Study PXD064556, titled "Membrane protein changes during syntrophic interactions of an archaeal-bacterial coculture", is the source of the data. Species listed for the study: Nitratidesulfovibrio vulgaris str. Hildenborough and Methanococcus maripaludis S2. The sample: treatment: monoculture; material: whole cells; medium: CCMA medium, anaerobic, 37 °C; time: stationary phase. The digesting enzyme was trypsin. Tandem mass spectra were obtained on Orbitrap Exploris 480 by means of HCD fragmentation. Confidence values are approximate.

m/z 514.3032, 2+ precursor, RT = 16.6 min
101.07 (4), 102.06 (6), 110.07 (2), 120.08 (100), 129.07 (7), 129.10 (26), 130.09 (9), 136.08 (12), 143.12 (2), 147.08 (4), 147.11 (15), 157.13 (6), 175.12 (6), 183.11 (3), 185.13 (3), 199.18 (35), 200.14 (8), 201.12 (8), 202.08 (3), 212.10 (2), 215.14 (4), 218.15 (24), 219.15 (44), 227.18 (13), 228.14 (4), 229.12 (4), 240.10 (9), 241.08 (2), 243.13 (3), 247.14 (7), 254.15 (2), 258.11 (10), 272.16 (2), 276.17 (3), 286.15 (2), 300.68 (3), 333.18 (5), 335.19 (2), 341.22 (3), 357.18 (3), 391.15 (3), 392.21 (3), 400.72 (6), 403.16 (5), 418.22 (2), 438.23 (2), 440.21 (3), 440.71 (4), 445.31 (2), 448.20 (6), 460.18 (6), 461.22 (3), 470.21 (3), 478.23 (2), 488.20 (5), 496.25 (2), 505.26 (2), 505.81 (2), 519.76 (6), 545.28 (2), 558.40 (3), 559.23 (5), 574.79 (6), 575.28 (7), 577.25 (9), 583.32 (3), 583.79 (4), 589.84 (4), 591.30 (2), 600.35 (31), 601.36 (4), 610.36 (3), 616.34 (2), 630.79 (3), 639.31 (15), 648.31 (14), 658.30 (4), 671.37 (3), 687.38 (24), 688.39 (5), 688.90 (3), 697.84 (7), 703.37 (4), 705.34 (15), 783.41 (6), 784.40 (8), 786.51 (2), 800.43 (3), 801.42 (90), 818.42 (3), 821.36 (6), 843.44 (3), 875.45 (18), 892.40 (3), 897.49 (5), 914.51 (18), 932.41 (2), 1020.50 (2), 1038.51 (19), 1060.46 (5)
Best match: ILNSPNITR (confidence 0.70); ILNSEPRAK (confidence 0.30)
Observed mass: 1026.592 Da
Labelled peaks for the first candidate: y1 175.12, a2 199.18, b2 227.18, y2 276.17, y5 2+ 300.68, y6-H2O 2+ 335.19, b3 341.22, y7-H2O 2+ 392.21, y5-NH3 583.32, y5 600.35, y6 687.38, y7-H2O 783.41, y7-NH3 784.40, y7 801.42, y8-NH3 897.49, y8 914.51
Probably co-isolated: FVEQYGIKEDDAK, 3+, precursor 514.59. Ions: y1 147.11, y2 218.15, b2 247.14, y3 333.18, y5 577.25, y6 705.34, y7 818.42, y8 875.45, y9 1038.51